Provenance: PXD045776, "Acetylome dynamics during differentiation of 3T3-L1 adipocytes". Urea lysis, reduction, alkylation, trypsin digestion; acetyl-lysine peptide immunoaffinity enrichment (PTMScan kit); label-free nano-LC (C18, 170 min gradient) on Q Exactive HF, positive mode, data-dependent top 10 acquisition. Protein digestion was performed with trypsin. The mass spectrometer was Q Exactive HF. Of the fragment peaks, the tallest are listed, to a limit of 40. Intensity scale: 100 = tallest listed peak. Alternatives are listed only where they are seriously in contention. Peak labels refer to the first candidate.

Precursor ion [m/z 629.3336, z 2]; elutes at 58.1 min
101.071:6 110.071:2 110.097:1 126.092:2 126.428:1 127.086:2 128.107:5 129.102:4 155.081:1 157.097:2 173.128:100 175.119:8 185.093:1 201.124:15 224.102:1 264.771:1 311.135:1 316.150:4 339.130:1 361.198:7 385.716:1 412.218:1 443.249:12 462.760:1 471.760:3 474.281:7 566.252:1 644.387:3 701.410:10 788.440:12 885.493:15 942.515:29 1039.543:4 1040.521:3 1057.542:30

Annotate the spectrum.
{"173.13": "a2", "1057.54": "y9", "942.52": "y8", "885.49": "y7", "201.12": "b2", "443.25": "y7(2+)", "788.44": "y6", "701.41": "y5", "175.12": "y1", "474.28": "y3", "361.20": "y2", "316.15": "b3", "644.39": "y4", "1040.52": "y9-17", "471.76": "y8(2+)", "126.09": "immonium K(ac)-17", "157.10": "internal-PS-28", "127.09": "internal-GP-28", "385.72": "y6-18(2+)", "155.08": "internal-GP", "412.22": "internal-PSGK(ac)", "462.76": "y8-18(2+)", "185.09": "internal-PS"}

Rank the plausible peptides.
TVDGPSGK(ac)LWR
How sure: 99%